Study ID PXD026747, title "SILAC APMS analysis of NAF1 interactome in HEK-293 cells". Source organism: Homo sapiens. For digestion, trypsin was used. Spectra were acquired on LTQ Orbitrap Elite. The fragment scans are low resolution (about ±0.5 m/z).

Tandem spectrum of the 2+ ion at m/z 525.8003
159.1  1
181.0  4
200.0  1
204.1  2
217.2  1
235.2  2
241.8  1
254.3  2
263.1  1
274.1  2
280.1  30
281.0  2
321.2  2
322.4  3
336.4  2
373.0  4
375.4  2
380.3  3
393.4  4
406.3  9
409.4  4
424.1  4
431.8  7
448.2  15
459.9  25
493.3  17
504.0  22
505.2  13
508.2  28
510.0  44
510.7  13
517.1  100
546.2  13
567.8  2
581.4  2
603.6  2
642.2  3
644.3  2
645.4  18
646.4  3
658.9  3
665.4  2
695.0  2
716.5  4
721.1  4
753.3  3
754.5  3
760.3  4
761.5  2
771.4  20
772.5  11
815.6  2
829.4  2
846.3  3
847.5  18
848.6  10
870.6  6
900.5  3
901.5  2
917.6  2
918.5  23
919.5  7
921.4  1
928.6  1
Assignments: 181.0 (y1), 204.1 (b2), 274.1 (b3-NH3), 280.1 (y2), 406.3 (b4), 409.4 (y3), 459.9 (y8^2), 517.1 (prec-H2O^2), 546.2 (y4), 642.2 (b6), 645.4 (y5), 646.4 (y5 13C), 753.3 (b7-H2O), 760.3 (y6), 761.5 (y6 13C), 771.4 (b7), 772.5 (b7 13C), 829.4 (y7-H2O), 847.5 (y7), 848.6 (y7 13C), 870.6 (b8), 900.5 (y8-H2O), 918.5 (y8), 919.5 (y8 13C)
Putative peptide: K(+4)ASDVHEVR(+6)
Assignment confidence: high, 99%
Other contenders: none in contention
Error: -0.2 ppm
Share of listed intensity explained: 58%
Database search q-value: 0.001
Protein: Pyruvate kinase PKM (PKM, P14618)
Residues: 247-255
Species: Homo sapiens
Order not shown by the fragments: none